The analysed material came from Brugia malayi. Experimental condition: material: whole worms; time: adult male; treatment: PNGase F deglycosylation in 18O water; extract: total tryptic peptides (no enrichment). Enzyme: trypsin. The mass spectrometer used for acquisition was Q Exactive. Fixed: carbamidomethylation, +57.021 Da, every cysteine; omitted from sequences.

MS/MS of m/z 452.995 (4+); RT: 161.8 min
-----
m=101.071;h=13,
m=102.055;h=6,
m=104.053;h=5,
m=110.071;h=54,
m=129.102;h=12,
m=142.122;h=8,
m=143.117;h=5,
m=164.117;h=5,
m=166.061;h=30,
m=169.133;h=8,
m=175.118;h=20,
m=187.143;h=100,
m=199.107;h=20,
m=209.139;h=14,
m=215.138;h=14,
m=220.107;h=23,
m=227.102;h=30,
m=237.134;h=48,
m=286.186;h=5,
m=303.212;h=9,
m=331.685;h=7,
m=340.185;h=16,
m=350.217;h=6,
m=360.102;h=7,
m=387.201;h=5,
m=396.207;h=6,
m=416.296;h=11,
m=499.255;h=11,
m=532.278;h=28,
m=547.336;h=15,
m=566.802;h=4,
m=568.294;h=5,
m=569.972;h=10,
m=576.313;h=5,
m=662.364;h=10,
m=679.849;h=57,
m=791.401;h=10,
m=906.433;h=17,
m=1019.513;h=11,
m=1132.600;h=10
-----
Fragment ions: {"175.118": "y1", "303.212": "y2", "416.296": "y3", "547.336": "y4", "662.364": "y5", "331.685": "y5++", "791.401": "y6", "396.207": "y6++", "906.433": "y7", "1019.513": "y8", "1132.600": "y9", "566.802": "y9++", "679.849": "y11++", "499.255": "y12+++", "532.278": "y13+++", "569.972": "y14+++", "215.138": "b2", "286.186": "y2-NH3", "387.201": "y6-H2O++", "187.143": "a2", "199.107": "int(PE-CO)", "209.139": "int(VH-CO)", "227.102": "int(PE)", "237.134": "int(VH)", "340.185": "int(PEL)", "350.217": "int(IVH)", "360.102": "int(DED)", "568.294": "int(PELLD)", "102.055": "imm. E", "104.053": "imm. M", "110.071": "imm. H"}
Match: TIVHPELLDEDMLKR
Reliability: 99%
Calculated monoisotopic mass: 1807.9502 Da
Cleavages seen: 13 of 14